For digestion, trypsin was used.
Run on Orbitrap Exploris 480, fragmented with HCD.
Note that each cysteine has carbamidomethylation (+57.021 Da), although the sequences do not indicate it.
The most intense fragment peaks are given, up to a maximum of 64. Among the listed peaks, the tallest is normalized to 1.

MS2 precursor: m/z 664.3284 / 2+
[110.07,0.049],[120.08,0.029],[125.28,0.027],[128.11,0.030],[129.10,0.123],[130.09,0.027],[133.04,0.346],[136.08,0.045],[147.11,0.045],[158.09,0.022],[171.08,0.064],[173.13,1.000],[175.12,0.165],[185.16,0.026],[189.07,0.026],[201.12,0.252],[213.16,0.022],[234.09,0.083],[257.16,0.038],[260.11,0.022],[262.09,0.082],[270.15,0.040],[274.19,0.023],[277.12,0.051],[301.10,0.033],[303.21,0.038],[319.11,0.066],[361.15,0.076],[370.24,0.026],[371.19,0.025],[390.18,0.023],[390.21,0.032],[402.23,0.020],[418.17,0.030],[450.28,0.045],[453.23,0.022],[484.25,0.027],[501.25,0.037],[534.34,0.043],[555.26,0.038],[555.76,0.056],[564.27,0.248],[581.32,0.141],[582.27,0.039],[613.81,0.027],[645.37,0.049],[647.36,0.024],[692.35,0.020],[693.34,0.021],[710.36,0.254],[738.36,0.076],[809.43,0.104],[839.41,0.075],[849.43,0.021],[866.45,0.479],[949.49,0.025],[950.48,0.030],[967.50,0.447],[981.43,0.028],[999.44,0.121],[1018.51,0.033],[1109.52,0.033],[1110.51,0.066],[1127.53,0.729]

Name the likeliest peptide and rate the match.
TVCTGVEMFRK - near certain

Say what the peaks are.
F immonium 120.08
y(1)-H2O 129.10
y(1)-NH3 130.09
C(cam) immonium 133.04
y(1) 147.11
a(2) 173.13
b(2) 201.12
internal CT-CO 234.09
internal VC 260.11
internal CT 262.09
internal CTG-H2O 301.10
y(2) 303.21
internal CTG 319.11
b(3) 361.15
internal VCTG 418.17
y(3) 450.28
y(8)++ 484.25
y(9)-H2O++ 555.26
y(9)-NH3++ 555.76
y(9)++ 564.27
y(4) 581.32
b(10)-H2O++ 582.27
y(10)++ 613.81
y(5)-H2O 692.35
y(5)-NH3 693.34
y(5) 710.36
y(6) 809.43
y(7)-NH3 849.43
y(7) 866.45
y(8)-H2O 949.49
y(8)-NH3 950.48
y(8) 967.50
y(9)-H2O 1109.52
y(9)-NH3 1110.51
y(9) 1127.53

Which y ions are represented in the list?
y1, y2, y3, y4, y5, y6, y7, y8, y9 and y10.